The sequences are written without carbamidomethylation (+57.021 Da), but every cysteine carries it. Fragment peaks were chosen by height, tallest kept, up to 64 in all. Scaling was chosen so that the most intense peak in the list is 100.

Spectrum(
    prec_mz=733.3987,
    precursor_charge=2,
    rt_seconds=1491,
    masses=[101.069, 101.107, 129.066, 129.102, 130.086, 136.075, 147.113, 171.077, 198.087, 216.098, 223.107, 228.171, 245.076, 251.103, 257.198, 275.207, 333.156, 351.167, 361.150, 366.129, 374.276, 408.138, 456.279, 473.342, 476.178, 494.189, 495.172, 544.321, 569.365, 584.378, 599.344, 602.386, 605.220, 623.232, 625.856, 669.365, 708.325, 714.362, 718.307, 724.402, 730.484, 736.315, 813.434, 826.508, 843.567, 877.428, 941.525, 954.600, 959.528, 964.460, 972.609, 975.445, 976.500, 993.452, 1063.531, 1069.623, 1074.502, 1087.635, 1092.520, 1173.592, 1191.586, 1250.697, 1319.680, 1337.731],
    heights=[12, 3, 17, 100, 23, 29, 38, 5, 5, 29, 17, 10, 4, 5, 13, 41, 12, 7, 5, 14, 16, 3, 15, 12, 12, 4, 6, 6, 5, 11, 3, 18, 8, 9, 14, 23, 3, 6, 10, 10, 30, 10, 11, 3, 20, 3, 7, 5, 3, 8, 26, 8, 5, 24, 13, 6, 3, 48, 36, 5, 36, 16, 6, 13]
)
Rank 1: GASYDEIKEVVKK
Certainty: 99%
Modifications: none | Formula: C65H108N16O22 | Calculated monoisotopic mass: 1464.7824 Da | Mass error: +0.3 ppm | From protein: Glyceraldehyde-3-phosphate dehydrogenase (GPD, Q8WZN0) | Species: Sordaria macrospora | Measured neutral mass: 1464.783 Da
Assignments:
101.07: a2
101.11: imm(K)
129.07: b2
129.10: y1-H2O
130.09: y1-NH3
136.08: imm(Y)
147.11: y1
198.09: b3-H2O
216.10: b3
223.11: internal SY-CO
228.17: internal VK
245.08: internal DE
251.10: internal SY
257.20: y2-H2O
275.21: y2
361.15: b4-H2O
366.13: internal SYD
374.28: y3
408.14: internal YDE
456.28: internal KEVV
473.34: y4
476.18: b5-H2O
494.19: b5
495.17: internal SYDE
544.32: y9²⁺
584.38: y5-H2O
602.39: y5
605.22: b6-H2O
623.23: b6
625.86: y10²⁺
669.37: y11²⁺
718.31: b7-H2O
730.48: y6
736.32: b7
843.57: y7
954.60: y8-H2O
972.61: y8
975.45: b9-H2O
993.45: b9
1069.62: y9-H2O
1074.50: b10-H2O
1087.64: y9
1092.52: b10
1191.59: b11
1250.70: y10
1319.68: b12
1337.73: y11

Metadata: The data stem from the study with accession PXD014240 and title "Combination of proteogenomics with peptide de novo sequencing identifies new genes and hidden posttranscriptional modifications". Derived from Sordaria macrospora. Sample conditions: strain: R19027 (wild type); genotype: wild type; genome: PRJNA391581; material: mycelium; time: 7 days; medium: BMM liquid medium; method: trypsin digestion, pH 8. The protease here was trypsin.